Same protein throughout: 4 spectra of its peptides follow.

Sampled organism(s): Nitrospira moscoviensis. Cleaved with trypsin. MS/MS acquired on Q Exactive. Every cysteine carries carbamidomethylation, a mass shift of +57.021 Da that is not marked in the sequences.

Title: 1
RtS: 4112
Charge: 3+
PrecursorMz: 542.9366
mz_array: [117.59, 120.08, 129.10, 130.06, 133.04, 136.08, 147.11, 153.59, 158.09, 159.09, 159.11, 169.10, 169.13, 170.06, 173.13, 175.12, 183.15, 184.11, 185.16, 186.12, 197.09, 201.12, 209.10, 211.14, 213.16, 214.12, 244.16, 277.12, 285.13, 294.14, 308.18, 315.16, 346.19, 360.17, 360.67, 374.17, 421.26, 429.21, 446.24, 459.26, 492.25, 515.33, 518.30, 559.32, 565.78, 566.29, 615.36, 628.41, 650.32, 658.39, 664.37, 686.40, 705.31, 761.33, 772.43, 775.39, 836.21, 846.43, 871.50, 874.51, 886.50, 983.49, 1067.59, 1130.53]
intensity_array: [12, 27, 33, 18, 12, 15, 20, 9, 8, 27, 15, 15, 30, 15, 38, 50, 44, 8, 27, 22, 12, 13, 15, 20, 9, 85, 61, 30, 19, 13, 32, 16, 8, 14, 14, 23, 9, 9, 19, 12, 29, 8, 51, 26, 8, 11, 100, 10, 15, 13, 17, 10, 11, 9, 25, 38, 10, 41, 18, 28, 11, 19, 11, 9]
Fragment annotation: y1 = 175.12; y3 = 421.26; y4 = 518.30; y5 = 615.36; y5(2+) = 308.18; y6 = 775.39; y7 = 846.43; y8 = 983.49; y8(2+) = 492.25; y9(2+) = 565.78; y1-NH3 = 158.09; b3-NH3 = 294.14; a2 = 184.11; F immonium = 120.08; C(cam) immonium = 133.04; W immonium = 159.09
Match: NPVWFHACPPFVR - 98%

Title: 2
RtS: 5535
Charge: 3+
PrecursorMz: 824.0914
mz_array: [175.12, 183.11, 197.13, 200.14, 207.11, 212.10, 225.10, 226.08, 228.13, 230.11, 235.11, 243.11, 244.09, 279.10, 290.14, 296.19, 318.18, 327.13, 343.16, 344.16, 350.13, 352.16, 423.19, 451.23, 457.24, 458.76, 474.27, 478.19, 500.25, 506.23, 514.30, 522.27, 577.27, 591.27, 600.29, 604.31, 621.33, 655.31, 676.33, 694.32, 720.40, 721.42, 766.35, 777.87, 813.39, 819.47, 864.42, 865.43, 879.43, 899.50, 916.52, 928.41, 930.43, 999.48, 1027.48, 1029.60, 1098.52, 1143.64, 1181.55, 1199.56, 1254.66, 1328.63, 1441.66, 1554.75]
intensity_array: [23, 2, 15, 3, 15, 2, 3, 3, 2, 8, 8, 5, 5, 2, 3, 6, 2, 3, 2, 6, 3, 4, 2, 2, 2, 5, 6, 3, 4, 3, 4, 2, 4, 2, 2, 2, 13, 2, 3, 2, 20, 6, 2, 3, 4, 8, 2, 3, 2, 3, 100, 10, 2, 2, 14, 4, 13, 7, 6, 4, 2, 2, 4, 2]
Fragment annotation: y1 = 175.12; y2 = 290.14; y4 = 474.27; y5 = 621.33; y6 = 720.40; y7 = 819.47; y8 = 916.52; y8(2+) = 458.76; y9 = 1029.60; y10 = 1143.64; b2 = 235.11; b3 = 350.13; b4 = 478.19; b5 = 577.27; b6 = 676.33; b7 = 813.39; b8 = 928.41; b9 = 1027.48; b10 = 1098.52; b11 = 1199.56; b11(2+) = 600.29; b13 = 1441.66; b14 = 1554.75; b14(2+) = 777.87; y4-NH3 = 457.24; y5-NH3 = 604.31; y8-NH3 = 899.50; b11-H2O = 1181.55; b11-H2O(2+) = 591.27; b12-H2O(2+) = 655.31; a2 = 207.11; internal PV = 197.13; internal QV-CO = 200.14; internal TQ-H2O = 212.10; internal QV = 228.13; internal TQ = 230.11; internal QN = 243.11; internal DQ = 244.09; internal YD = 279.10; internal PVV = 296.19; internal VFA = 318.18; internal DQV = 343.16; internal TQN = 344.16; internal VHD = 352.16; internal PVVFA = 514.30
Match: AYDQVVHDVATQNLPVVFAIDR - 99%

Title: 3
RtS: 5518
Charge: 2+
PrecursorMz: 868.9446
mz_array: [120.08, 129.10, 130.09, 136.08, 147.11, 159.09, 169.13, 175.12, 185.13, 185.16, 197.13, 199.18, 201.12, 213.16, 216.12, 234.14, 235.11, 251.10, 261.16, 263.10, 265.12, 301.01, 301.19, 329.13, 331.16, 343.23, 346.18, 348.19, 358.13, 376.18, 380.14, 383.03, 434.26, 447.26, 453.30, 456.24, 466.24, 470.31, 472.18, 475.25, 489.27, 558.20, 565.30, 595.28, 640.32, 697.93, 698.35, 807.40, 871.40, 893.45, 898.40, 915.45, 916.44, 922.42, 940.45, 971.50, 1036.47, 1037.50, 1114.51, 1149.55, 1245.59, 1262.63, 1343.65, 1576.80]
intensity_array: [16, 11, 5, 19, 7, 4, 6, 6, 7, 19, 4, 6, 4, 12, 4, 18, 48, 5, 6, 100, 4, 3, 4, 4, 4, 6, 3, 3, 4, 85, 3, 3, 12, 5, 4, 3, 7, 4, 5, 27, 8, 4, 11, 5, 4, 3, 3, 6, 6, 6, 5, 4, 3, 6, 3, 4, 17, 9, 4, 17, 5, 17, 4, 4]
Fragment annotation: y1 = 147.11; y2 = 234.14; y4 = 434.26; y5 = 565.30; y7 = 807.40; y8 = 922.42; y9 = 1036.47; y10 = 1149.55; y11 = 1262.63; b2 = 263.10; b3 = 376.18; b4 = 475.25; y1-H2O = 129.10; y1-NH3 = 130.09; a2 = 235.11; a3 = 348.19; a4 = 447.26; internal LV-CO = 185.16; internal SI = 201.12; internal LV = 213.16; internal FL = 261.16; internal DNQ = 358.13; internal ILND = 456.24; internal NDNQ = 472.18; F immonium = 120.08
Match: DFLVILNDNQMSISK - 99%

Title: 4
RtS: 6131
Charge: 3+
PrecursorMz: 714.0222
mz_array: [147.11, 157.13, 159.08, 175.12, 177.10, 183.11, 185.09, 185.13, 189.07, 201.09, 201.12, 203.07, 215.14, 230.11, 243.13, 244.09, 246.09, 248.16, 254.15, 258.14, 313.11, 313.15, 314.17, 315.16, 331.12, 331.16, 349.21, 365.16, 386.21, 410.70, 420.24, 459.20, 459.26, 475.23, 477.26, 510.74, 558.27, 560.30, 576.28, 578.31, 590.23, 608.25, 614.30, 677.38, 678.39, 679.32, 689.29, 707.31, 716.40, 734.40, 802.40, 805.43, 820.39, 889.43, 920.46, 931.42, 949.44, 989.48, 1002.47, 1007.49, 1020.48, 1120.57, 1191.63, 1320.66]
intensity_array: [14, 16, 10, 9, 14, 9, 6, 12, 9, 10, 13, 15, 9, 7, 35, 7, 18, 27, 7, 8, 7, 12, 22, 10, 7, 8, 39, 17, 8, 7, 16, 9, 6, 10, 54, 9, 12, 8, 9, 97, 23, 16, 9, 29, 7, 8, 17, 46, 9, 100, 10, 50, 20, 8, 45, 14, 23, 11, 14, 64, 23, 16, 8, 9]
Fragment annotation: y1 = 147.11; y2 = 248.16; y3 = 349.21; y4 = 420.24; y5 = 477.26; y6 = 578.31; y7 = 677.38; y8 = 734.40; y9 = 805.43; y10 = 920.46; y11 = 1007.49; y12 = 1120.57; y13 = 1191.63; y14 = 1320.66; b2 = 189.07; b3 = 246.09; b7 = 608.25; b8 = 707.31; b9 = 820.39; b10 = 949.44; b11 = 1020.48; y5-H2O = 459.26; y6-H2O = 560.30; y8-H2O = 716.40; y11-H2O = 989.48; b7-H2O = 590.23; b8-H2O = 689.29; b9-H2O = 802.40; b10-H2O = 931.42; b11-H2O = 1002.47; a8 = 679.32; internal AL-CO = 157.13; internal SA = 159.08; internal LS-H2O = 183.11; internal AL = 185.13; internal EA = 201.09; internal LS = 201.12; internal SD = 203.07; internal LE-CO = 215.14; internal TGA = 230.11; internal LE = 243.13; internal DAG = 244.09; internal SAV = 258.14; internal LEA = 314.17; internal GSAV = 315.16; internal SDAG = 331.12; internal TGAT = 331.16
Match: MGGFGSAVLEALSDAGVTGATTK - 99%

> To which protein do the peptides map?
1-deoxy-D-xylulose-5-phosphate synthase (dxs, A0A0K2G973).

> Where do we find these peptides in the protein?
DFLVILNDNQMSISK (166-180), NPVWFHACPPFVR (291-303), AYDQVVHDVATQNLPVVFAIDR (395-416), MGGFGSAVLEALSDAGVTGATTK (563-585).

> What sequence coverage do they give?
The covered part amounts to 73 of 648 residues (11%).